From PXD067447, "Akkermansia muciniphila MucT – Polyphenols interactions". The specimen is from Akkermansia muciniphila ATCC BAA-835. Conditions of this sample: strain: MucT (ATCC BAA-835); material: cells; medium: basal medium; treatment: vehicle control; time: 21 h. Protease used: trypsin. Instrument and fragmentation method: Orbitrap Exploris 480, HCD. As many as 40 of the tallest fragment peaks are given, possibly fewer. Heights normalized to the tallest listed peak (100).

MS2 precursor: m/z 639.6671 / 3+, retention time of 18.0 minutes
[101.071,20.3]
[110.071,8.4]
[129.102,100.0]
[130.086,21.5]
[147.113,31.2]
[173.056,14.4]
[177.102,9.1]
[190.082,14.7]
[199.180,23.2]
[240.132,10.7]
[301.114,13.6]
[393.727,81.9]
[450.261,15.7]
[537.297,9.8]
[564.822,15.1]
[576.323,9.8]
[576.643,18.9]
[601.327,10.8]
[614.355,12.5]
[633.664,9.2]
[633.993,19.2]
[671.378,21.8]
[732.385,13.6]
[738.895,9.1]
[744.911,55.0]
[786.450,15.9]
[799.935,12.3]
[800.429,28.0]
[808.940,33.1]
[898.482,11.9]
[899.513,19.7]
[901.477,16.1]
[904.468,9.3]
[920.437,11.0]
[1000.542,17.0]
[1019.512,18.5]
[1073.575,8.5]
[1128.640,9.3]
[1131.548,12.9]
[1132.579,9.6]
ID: DGQQFNVKVDARPVSEK
Chance of being right: 0.99
Modified residues: none
Molecular formula: C82H133N25O28
Monoisotopic mass: 1915.9752 Da
Error: +2.2 ppm
Share of listed intensity explained: 71%
Cleavages seen: 11 of 16
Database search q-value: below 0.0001
Source protein: 2-alkenal reductase (Amuc_0810, B2UQA8)
Residues: 451-467
Residues the ladder does not order: A11-E16
Identified fragments:
ion	m/z
Imm-Q	101.071
y1-H2O	129.102
y1-NH3	130.086
y1	147.113
b2	173.056
b3	301.114
y7^2+	393.727
y10^2+	564.822
y16^3+	601.327
y11^2+	614.355
prec-H2O^3+	633.664
prec-NH3^3+	633.993
y12^2+	671.378
y13^2+	744.911
y7	786.450
y14-H2O^2+	799.935
y14-NH3^2+	800.429
y14^2+	808.940
y8	901.477
y9	1000.542
y10	1128.640
b10	1131.548